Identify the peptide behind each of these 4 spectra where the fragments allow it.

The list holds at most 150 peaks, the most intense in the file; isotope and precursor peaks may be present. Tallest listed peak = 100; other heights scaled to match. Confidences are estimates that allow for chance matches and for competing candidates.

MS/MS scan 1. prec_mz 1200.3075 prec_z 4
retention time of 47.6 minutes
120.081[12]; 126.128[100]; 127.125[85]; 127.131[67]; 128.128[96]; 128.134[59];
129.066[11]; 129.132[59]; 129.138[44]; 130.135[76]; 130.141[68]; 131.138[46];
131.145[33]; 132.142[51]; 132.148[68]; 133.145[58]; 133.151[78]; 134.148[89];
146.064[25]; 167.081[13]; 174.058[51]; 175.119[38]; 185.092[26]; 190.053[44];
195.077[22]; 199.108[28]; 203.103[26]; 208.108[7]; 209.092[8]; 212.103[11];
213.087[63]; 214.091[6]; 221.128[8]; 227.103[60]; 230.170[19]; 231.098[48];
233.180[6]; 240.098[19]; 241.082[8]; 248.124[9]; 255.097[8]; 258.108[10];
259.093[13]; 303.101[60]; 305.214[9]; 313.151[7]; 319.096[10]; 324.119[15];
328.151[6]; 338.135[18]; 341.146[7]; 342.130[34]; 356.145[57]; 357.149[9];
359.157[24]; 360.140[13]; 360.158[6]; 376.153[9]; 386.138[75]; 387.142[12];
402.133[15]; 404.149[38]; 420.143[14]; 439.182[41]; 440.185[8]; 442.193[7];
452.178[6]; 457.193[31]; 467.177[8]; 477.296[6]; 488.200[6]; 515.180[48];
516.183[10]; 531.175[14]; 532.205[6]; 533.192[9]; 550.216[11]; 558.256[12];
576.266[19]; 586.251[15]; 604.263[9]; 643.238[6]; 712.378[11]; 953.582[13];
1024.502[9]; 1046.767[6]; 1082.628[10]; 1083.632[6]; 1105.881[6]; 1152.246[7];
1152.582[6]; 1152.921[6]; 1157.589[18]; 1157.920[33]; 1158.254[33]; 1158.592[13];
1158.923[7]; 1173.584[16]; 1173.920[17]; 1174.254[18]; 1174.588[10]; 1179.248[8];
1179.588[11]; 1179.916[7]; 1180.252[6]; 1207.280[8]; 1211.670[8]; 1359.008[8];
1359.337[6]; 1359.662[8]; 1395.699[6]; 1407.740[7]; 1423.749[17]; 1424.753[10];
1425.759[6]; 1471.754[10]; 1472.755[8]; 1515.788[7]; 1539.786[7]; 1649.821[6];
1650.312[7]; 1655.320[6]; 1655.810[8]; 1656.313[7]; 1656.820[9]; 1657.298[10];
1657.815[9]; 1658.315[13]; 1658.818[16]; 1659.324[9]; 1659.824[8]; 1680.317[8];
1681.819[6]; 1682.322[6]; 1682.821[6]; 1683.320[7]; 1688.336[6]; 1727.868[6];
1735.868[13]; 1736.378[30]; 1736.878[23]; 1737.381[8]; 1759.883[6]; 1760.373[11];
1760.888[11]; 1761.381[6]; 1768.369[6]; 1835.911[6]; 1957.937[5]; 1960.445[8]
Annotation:
m/z 120.081: immonium F
m/z 126.128: tag reporter
m/z 127.125: tag reporter
m/z 127.131: tag reporter
m/z 128.128: tag reporter
m/z 128.134: tag reporter
m/z 129.132: tag reporter
m/z 129.138: tag reporter
m/z 130.135: tag reporter
m/z 130.141: tag reporter
m/z 131.138: tag reporter
m/z 131.145: tag reporter
m/z 132.142: tag reporter
m/z 132.148: tag reporter
m/z 133.145: tag reporter
m/z 133.151: tag reporter
m/z 134.148: tag reporter
m/z 146.064: a1
m/z 174.058: b1
m/z 175.119: y1
m/z 303.101: b2
m/z 305.214: intact tag
m/z 313.151: int(PNT)
m/z 338.135: int(PEE-H2O)
m/z 341.146: int(TEQ-H2O)
m/z 342.130: int(ETE-H2O)
m/z 356.145: int(PEE)
m/z 357.149: int(PEE)+i
m/z 359.157: int(TEQ)
m/z 360.140: int(ETE)
m/z 360.158: int(TEQ)+i
m/z 376.153: a3
m/z 386.138: b3-H2O
m/z 387.142: b3-H2O+i
m/z 404.149: b3
m/z 442.193: int(PNTE)
m/z 457.193: int(PEET)
m/z 477.296: y5²⁺
m/z 488.200: int(ETEQ)
m/z 515.180: b4-H2O
m/z 516.183: b4-H2O+i
m/z 533.192: b4
m/z 604.263: int(PEETF)
m/z 643.238: b5-H2O
m/z 953.582: y5
m/z 1082.628: y6
m/z 1083.632: y6+i
m/z 1211.670: y7
m/z 1423.749: y9-CH4SO
m/z 1424.753: y9-CH4SO+i
m/z 1425.759: y9-CH4SO+2i
m/z 1835.911: y13-CH4SO
Assignment: [Acetyl]-METEQPEETFPNTETNGEFGK[TMTpro]RPAEDM[Oxidation]EEEQAFK[TMTpro]R (weak, 40%); else [Acetyl]-M[Oxidation]ETEQPEETFPNTETNGEFGK[TMTpro]RPAEDMEEEQAFK[TMTpro]R (very weak, 20%)
The fragments leave the site open.
Precursor neutral mass: 4797.201 Da

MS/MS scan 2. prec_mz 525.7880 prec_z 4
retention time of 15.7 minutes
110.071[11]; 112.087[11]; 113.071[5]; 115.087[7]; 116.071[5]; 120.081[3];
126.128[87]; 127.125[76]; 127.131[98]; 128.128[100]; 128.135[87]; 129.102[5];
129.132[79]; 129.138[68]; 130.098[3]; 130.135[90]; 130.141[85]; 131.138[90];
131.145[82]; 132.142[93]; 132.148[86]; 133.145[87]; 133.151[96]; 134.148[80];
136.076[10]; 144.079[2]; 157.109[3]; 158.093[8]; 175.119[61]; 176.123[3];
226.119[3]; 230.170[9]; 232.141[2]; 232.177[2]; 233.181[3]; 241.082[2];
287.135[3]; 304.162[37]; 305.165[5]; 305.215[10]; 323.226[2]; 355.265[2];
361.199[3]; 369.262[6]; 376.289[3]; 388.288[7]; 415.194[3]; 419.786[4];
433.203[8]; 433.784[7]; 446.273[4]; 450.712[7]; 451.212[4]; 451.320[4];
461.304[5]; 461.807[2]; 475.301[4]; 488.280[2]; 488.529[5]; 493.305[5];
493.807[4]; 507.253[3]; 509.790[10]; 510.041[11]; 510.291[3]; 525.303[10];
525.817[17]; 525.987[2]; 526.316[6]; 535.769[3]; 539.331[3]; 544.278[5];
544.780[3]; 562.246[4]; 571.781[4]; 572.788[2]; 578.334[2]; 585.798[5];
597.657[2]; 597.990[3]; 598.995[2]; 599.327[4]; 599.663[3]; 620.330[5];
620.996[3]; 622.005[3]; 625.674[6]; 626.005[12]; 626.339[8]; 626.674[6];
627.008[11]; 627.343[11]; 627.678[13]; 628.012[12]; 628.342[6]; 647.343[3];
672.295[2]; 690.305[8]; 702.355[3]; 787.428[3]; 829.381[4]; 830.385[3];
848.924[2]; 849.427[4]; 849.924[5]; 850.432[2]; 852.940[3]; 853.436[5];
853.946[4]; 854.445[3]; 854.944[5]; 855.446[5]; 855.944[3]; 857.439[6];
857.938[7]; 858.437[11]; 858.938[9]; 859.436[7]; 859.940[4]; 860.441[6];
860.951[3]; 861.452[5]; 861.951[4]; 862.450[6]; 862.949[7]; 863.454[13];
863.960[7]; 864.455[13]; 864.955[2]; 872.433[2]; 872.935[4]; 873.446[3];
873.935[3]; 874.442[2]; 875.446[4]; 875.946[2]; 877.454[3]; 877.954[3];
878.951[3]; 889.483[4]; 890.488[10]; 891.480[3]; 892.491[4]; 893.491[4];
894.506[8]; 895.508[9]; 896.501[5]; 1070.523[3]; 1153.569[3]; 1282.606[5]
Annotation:
m/z 112.087: immonium R-NH3
m/z 126.128: tag reporter
m/z 127.125: tag reporter
m/z 127.131: tag reporter
m/z 128.128: tag reporter
m/z 128.135: tag reporter
m/z 129.132: tag reporter
m/z 129.138: tag reporter
m/z 130.135: tag reporter
m/z 130.141: tag reporter
m/z 131.138: tag reporter
m/z 131.145: tag reporter
m/z 132.142: tag reporter
m/z 132.148: tag reporter
m/z 133.145: tag reporter
m/z 133.151: tag reporter
m/z 134.148: tag reporter
m/z 157.109: y1-H2O
m/z 158.093: y1-NH3
m/z 175.119: y1
m/z 176.123: y1+i
m/z 287.135: y2-NH3
m/z 304.162: y2
m/z 305.165: y2+i
m/z 305.215: intact tag
m/z 369.262: b1²⁺
m/z 415.194: y3-H2O
m/z 433.203: y3
m/z 433.784: b2²⁺
m/z 509.790: p-CH4SO⁴⁺
m/z 510.041: p-CH4SO⁴⁺+i
m/z 510.291: p-CH4SO⁴⁺+2i
m/z 535.769: y8-NH3²⁺
m/z 544.278: y8²⁺
m/z 544.780: y8²⁺+i
m/z 562.246: y4
m/z 672.295: y5-H2O
m/z 690.305: y5
m/z 829.381: y6-NH3
m/z 830.385: y6-NH3+i
m/z 890.488: b9-NH3²⁺
m/z 1070.523: y8-NH3
Assignment: [TMTpro]-K[TMTpro]EM[Oxidation]QLRQEEER (very strong, 99%)
PTMs: a TMTpro tag on the N-terminus, a TMTpro tag on K1 and oxidation on M3; Formula: C75[13C]14H152N22[15N]4O29S; Precursor mass error: -2.9 ppm; Bonds covered: 8 of 10; Taxon: Homo sapiens; Precursor neutral mass: 2099.123 Da; Residues the ladder does not order: Q4-R6

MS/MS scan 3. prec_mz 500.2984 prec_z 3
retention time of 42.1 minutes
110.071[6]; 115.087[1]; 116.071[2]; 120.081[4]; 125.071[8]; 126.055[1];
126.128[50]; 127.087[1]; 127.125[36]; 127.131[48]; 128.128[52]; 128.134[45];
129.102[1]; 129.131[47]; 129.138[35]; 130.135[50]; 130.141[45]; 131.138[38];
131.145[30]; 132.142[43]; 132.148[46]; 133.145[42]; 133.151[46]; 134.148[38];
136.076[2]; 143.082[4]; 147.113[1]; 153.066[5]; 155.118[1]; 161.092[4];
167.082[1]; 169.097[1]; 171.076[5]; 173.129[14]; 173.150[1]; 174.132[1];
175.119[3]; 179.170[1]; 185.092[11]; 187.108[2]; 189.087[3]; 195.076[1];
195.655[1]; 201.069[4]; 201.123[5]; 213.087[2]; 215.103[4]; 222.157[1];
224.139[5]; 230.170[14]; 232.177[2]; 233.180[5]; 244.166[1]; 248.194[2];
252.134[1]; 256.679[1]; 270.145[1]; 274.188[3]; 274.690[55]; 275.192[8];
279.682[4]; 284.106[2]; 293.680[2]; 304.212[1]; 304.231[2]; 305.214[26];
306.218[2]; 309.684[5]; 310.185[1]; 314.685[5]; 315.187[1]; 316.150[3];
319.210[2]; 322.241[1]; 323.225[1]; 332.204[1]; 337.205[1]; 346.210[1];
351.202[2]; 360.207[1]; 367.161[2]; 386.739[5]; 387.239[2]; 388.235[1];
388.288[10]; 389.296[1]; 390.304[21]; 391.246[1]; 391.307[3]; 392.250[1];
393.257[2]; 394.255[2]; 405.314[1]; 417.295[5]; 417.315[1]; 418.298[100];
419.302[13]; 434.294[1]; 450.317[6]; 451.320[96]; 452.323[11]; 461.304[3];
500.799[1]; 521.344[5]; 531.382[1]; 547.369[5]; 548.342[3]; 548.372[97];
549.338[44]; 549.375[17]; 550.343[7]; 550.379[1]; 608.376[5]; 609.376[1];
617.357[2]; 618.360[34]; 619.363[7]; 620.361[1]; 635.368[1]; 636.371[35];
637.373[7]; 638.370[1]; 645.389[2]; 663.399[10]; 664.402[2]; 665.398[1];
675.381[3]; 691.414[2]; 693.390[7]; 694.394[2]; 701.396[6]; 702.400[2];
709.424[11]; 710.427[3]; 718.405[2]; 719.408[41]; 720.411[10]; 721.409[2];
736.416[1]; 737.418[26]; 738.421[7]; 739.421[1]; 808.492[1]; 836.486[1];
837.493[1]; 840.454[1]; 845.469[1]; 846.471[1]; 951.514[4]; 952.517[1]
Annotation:
m/z 126.128: tag reporter
m/z 127.125: tag reporter
m/z 127.131: tag reporter
m/z 128.128: tag reporter
m/z 128.134: tag reporter
m/z 129.131: tag reporter
m/z 129.138: tag reporter
m/z 130.135: tag reporter
m/z 130.141: tag reporter
m/z 131.138: tag reporter
m/z 131.145: tag reporter
m/z 132.142: tag reporter
m/z 132.148: tag reporter
m/z 133.145: tag reporter
m/z 133.151: tag reporter
m/z 134.148: tag reporter
m/z 161.092: int(ST-CO)
m/z 171.076: int(ST-H2O)
m/z 173.129: int(TV-CO)
m/z 174.132: int(TV-CO)+i
m/z 185.092: int(DP-CO)
m/z 187.108: int(VD-CO)
m/z 189.087: int(ST)
m/z 201.123: int(TV)
m/z 213.087: int(DP)
m/z 215.103: int(VD)
m/z 274.690: y2²⁺
m/z 275.192: y2²⁺+i
m/z 305.214: intact tag
m/z 306.218: intact tag+i
m/z 316.150: int(TVD)
m/z 332.204: y3²⁺
m/z 390.304: a1
m/z 391.307: a1+i
m/z 418.298: b1
m/z 419.302: b1+i
m/z 434.294: y1-NH3
m/z 451.320: y1
m/z 452.323: y1+i
m/z 521.344: a2
m/z 548.372: y2
m/z 549.338: b2
m/z 549.375: y2+i
m/z 550.343: b2+i
m/z 550.379: y2+2i
m/z 608.376: a3
m/z 609.376: a3+i
m/z 618.360: b3-H2O
m/z 619.363: b3-H2O+i
m/z 620.361: b3-H2O+2i
m/z 636.371: b3
m/z 637.373: b3+i
m/z 645.389: y3-H2O
m/z 663.399: y3
m/z 664.402: y3+i
m/z 709.424: a4
m/z 710.427: a4+i
m/z 719.408: b4-H2O
m/z 720.411: b4-H2O+i
m/z 721.409: b4-H2O+2i
m/z 737.418: b4
m/z 738.421: b4+i
m/z 739.421: b4+2i
m/z 808.492: a5
m/z 836.486: b5
m/z 837.493: b5+i
m/z 951.514: b6
m/z 952.517: b6+i
Assignment: [TMTpro]-LMSTVDPK[TMTpro] (very strong, 99%)
PTMs: a TMTpro tag on the N-terminus and a TMTpro tag on K8; Formula: C54[13C]14H117N11[15N]4O19S; Precursor mass error: +0.8 ppm; Bonds covered: 7 of 7; Taxon: Homo sapiens; Precursor neutral mass: 1497.873 Da; Residues the ladder does not order: none

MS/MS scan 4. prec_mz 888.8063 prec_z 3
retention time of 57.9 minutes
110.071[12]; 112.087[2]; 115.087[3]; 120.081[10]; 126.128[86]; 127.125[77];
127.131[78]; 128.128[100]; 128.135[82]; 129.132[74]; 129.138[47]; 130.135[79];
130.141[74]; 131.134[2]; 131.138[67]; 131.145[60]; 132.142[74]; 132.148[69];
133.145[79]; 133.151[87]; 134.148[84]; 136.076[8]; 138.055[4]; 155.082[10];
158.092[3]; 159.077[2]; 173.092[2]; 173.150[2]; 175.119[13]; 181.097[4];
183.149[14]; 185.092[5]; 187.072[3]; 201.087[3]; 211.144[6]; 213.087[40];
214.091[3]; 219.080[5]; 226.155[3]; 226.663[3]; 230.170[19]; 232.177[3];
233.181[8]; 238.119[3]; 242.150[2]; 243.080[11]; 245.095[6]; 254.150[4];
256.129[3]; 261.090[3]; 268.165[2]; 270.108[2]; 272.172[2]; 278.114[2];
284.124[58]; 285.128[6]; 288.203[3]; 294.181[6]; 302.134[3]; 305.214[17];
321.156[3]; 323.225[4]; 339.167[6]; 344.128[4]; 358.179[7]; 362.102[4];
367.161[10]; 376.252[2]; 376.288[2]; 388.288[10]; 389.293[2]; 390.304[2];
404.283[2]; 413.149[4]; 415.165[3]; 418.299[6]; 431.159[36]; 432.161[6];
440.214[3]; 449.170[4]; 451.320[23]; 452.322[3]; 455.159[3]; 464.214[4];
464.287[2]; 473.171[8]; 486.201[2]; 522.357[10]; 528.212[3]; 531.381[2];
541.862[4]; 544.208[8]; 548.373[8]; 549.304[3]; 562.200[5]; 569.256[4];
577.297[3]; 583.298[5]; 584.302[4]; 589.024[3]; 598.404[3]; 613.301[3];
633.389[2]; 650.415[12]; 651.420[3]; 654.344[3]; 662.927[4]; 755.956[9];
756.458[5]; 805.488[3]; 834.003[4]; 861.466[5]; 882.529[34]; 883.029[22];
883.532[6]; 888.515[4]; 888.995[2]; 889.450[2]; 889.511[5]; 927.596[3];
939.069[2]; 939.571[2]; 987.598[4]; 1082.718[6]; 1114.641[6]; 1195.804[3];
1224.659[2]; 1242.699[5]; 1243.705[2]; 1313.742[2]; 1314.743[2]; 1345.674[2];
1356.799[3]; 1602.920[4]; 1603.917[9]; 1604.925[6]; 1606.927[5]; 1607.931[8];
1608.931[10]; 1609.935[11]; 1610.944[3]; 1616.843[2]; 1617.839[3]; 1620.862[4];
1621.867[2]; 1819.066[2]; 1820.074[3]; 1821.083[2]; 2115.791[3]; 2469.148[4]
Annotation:
m/z 126.128: tag reporter
m/z 127.125: tag reporter
m/z 127.131: tag reporter
m/z 128.128: tag reporter
m/z 128.135: tag reporter
m/z 129.132: tag reporter
m/z 129.138: tag reporter
m/z 130.135: tag reporter
m/z 130.141: tag reporter
m/z 131.134: tag reporter
m/z 131.138: tag reporter
m/z 131.145: tag reporter
m/z 132.142: tag reporter
m/z 132.148: tag reporter
m/z 133.145: tag reporter
m/z 133.151: tag reporter
m/z 134.148: tag reporter
m/z 243.080: b2-H2O
m/z 254.150: int(PGV)
m/z 261.090: b2
m/z 268.165: int(LPG)
m/z 284.124: int(PDA)
m/z 285.128: int(PDA)+i
m/z 305.214: intact tag
m/z 344.128: int(MPD)
m/z 358.179: int(M[Oxidation]PL)
m/z 415.165: int(MPDA)
m/z 431.159: int(PDAM[Oxidation])
m/z 432.161: int(PDAM[Oxidation])+i
m/z 440.214: int(PGVGE)
m/z 451.320: y1
m/z 452.322: y1+i
m/z 455.159: b4-H2O
m/z 464.287: int(PLPGV)
m/z 473.171: b4
m/z 522.357: y2
m/z 528.212: int(PDAM[Oxidation]P)
m/z 541.862: y4²⁺
m/z 544.208: b5
m/z 569.256: int(PGVGEE)
m/z 598.404: y5²⁺
m/z 633.389: y3-NH3
m/z 650.415: y3
m/z 651.420: y3+i
m/z 662.927: y6²⁺
m/z 755.956: y8²⁺
m/z 756.458: y8²⁺+i
m/z 805.488: y9²⁺
m/z 834.003: y10²⁺
m/z 882.529: y11²⁺
m/z 883.029: y11²⁺+i
m/z 883.532: y11²⁺+2i
m/z 939.069: y12²⁺
m/z 939.571: y12²⁺+i
m/z 987.598: y13²⁺
m/z 1082.718: y4
m/z 1195.804: y5
Assignment: [Acetyl]-SMPDAM[Oxidation]PLPGVGEELK[TMTpro]QAK[TMTpro] (very strong, 99%)
PTMs: acetylation on the N-terminus, oxidation on M6, a TMTpro tag on K16 and a TMTpro tag on K19; Formula: C104[13C]14H196N24[15N]4O36S2; Precursor mass error: -7.1 ppm; Bonds covered: 15 of 18; Taxon: Homo sapiens; Precursor neutral mass: 2663.397 Da; Residues the ladder does not order: S1-M2, P3-D4, G12-E13

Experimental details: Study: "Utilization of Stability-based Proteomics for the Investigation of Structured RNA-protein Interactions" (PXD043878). Sampled organism(s): Homo sapiens. Conditions of this sample: strain: LNCaP; material: nuclear lysate. The protease here was trypsin. Setup: Orbitrap Exploris 480, HCD.